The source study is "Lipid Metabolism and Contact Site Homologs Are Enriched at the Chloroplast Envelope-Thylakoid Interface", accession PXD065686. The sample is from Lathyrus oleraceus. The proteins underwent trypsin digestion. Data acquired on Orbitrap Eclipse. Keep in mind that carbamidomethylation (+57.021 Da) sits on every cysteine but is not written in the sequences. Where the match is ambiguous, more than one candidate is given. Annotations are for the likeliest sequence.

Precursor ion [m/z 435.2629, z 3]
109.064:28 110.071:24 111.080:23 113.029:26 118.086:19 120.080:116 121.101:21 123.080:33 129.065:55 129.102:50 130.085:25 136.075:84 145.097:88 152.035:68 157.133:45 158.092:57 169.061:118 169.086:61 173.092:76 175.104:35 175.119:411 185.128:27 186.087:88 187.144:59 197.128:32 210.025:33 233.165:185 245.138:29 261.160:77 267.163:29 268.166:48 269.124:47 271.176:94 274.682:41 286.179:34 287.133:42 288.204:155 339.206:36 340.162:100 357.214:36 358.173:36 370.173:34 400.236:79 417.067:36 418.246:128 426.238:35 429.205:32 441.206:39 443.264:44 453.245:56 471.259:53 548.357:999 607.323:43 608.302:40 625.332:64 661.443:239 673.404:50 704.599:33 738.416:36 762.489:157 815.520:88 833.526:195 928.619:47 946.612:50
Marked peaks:
* 175.119 = y1 +R
* 288.204 = y2 +L
* 548.357 = y4 +LF
* 274.682 = y4^2
* 661.443 = y5 +I
* 762.489 = y6 +T
* 833.526 = y7 +A
* 946.612 = y8 +I
* 186.087 = b2 +GQ
* 287.133 = b3 +T
* 358.173 = b4 +A
* 471.259 = b5 +I
* 271.176 = y2-17
* 418.246 = y3-17
* 815.520 = y7-18
* 169.061 = b2-17
* 269.124 = b3-18
* 340.162 = b4-18
* 453.245 = b5-18
* 625.332 = b7-18
* 738.416 = b8-18
* 158.092 = a2
* 443.264 = a5
* 145.097 = internal TA-28
* 157.133 = internal AI-28
* 173.092 = internal TA
* 185.128 = internal AI
* 233.165 = internal LF-28
* 261.160 = internal LF
* 268.166 = internal TAI-18
* 286.179 = internal TAI
* 357.214 = internal TAIA
* 120.080 = immonium F
Likeliest peptide: GQTAIATILFLR
Assignment confidence: almost certain, 99%
Modifications: none
Molecular formula: C60H102N16O16
Monoisotopic mass: 1302.7660 Da
Precursor error: +0.7 ppm
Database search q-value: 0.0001
Taxon: Pisum sativum
Observed mass: 1302.767 Da
Stretches of unproven order: G1-Q2, L9-F10